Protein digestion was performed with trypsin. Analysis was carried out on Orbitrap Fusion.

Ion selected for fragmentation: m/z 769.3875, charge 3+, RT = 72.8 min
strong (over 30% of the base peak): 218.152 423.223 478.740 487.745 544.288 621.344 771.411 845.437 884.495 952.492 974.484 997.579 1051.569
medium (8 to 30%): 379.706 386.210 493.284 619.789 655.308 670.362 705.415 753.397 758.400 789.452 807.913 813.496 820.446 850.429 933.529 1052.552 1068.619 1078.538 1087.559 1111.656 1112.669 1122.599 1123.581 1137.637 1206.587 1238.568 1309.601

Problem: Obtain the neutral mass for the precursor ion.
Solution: 2305.141 Da; that is (m/z − 1.00728) times 3.

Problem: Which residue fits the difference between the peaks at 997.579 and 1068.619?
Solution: The difference is 71.040, which corresponds to alanine (A), residue mass 71.037.

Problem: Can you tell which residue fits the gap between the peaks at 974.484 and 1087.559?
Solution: Between the peaks lies a gap of 113.075, matching leucine or isoleucine (L/I), for which the residue mass is 113.084.

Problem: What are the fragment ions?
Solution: [(218.152, "y2"), (493.284, "y4"), (621.344, "y5"), (758.400, "y6"), (379.706, "y6++"), (845.437, "y7"), (423.223, "y7++"), (974.484, "y8"), (487.745, "y8++"), (1087.559, "y9"), (544.288, "y9++"), (1238.568, "y10"), (619.789, "y10++"), (1309.601, "y11"), (655.308, "y11++"), (670.362, "b6"), (771.411, "b7"), (386.210, "b7++"), (884.495, "b8"), (997.579, "b9"), (1068.619, "b10"), (478.740, "y8-H2O++"), (753.397, "b7-H2O")]

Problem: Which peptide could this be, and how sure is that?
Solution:
#1 KIDGQQTIIAC[Trioxidation]IESHQFQAK, 90%

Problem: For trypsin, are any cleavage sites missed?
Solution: Missed sites: 1, after K1.

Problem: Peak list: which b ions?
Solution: b6, b7, b8, b9 and b10.

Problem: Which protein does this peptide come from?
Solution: F-actin-capping protein subunit alpha-2 (CAPZA2, Q29221), residues 147 to 166; the same sequence is also encoded elsewhere (other genes: 7).

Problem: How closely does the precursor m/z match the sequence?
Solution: Calc. m/z 769.3864, error +1.5 ppm.